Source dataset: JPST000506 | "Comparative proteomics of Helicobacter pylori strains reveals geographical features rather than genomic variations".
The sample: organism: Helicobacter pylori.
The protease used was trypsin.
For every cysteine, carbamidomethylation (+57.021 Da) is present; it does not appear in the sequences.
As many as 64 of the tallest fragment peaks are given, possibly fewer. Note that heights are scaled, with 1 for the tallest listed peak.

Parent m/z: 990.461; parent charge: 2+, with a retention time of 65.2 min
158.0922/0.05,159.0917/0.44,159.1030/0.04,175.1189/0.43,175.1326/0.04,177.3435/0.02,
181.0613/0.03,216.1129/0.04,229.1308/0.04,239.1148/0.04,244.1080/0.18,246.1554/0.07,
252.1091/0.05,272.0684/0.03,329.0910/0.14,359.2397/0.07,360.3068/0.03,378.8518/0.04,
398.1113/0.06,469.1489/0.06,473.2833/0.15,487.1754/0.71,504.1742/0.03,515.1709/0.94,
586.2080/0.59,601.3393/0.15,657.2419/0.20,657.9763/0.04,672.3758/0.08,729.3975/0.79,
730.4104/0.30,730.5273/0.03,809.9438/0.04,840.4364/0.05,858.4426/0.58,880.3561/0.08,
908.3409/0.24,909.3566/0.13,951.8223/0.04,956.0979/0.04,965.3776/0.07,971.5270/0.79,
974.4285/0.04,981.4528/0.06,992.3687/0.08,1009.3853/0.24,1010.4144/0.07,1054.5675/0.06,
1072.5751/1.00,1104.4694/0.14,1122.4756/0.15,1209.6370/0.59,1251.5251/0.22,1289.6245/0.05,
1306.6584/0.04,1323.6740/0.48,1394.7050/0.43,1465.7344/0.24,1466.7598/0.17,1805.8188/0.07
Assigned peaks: y1 (175.1189) | y2 (246.1554) | y3 (359.2397) | y4 (473.2833) | y5 (601.3393) | y6 (672.3758) | y7 (729.3975) | y8 (858.4426) | y9 (971.5270) | y10 (1072.5751) | y11 (1209.6370) | y12 (1323.6740) | y13 (1394.7050) | y14 (1465.7344) | b2 (272.0684) | b3 (329.0910) | b4 (515.1709) | b5 (586.2080) | b6 (657.2419) | b8 (908.3409) | b9 (1009.3853) | b10 (1122.4756) | b11 (1251.5251) | b17 (1805.8188) | y1-NH3 (158.0922) | y2-NH3 (229.1308) | y8-H2O (840.4364) | y10-H2O (1054.5675) | y12-NH3 (1306.6584) | b9-NH3 (992.3687) | b10-H2O (1104.4694) | a4 (487.1754) | a8 (880.3561) | precursor-H2O++ (981.4528) | internal GW-CO (216.1129) | internal HT (239.1148) | internal GW (244.1080) | internal NH (252.1091) | imm. W (159.0917)
First choice: [Gln->pyro-Glu]-QCGWAANHTLEGAQNLAR
Conf.: secure
PTMs: cyclisation to pyroglutamate on the N-terminus; Theoretical neutral mass: 1978.9068 Da; Matched intensity: 89%; Bonds covered: 16 of 17; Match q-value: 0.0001; Protein match: S-ribosylhomocysteine lyase (luxS, Q9ZMW8); Taxon: Helicobacter pylori; Observed mass: 1978.907 Da; Order not shown by the fragments: Q1-C2